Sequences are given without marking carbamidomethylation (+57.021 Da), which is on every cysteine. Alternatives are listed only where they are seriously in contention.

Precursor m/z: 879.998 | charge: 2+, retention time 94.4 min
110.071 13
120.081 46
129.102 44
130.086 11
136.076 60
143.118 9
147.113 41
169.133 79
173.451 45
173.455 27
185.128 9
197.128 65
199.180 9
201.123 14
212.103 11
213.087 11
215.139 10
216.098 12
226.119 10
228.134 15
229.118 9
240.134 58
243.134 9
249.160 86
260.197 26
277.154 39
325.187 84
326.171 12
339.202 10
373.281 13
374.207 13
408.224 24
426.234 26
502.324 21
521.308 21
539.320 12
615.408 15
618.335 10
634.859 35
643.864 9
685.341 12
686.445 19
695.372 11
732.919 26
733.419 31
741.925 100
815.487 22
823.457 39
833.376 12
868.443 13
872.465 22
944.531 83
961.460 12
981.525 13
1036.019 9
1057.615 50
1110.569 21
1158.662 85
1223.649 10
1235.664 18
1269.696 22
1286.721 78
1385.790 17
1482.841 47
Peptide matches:
1) IYPVQTIEEALEIIK (almost certain)
Mods: none; Share of listed intensity explained: 73%; Bonds covered: 14 of 14; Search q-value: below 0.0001; Protein match: Response regulator (SMUL_2907, A0AA86AR12); Protein positions: 40-54; Protein's organism: Sulfurospirillum multivorans; Neutral mass: 1757.981 Da; Residues the ladder does not order: none
Assigned peaks: [(147.113, "y1"), (260.197, "y2"), (373.281, "y3"), (502.324, "y4"), (615.408, "y5"), (686.445, "y6"), (815.487, "y7"), (944.531, "y8"), (1057.615, "y9"), (1158.662, "y10"), (1286.721, "y11"), (643.864, "y11^2"), (1385.790, "y12"), (1482.841, "y13"), (741.925, "y13^2"), (823.457, "y14^2"), (277.154, "b2"), (374.207, "b3"), (129.102, "y1-H2O"), (130.086, "y1-NH3"), (1269.696, "y11-NH3"), (634.859, "y11-H2O^2"), (732.919, "y13-H2O^2"), (249.160, "a2"), (169.133, "internal-PV-CO"), (185.128, "internal-AL"), (197.128, "internal-PV"), (215.139, "internal-TI"), (228.134, "internal-VQ"), (243.134, "internal-IE"), (325.187, "internal-PVQ"), (426.234, "internal-PVQT"), (539.320, "internal-PVQTI"), (136.076, "Imm-Y"), (733.419, "y13-H2O^2 M+1")]

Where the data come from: Species listed for the study: Sulfurospirillum multivorans and Sulfurospirillum cavolei NBRC 109482. Sample details: material: cells; extract: crude extract, short SDS gel cleanup. Proteolysis was carried out with trypsin. The instrument in this experiment was Orbitrap Fusion; ions were fragmented by HCD.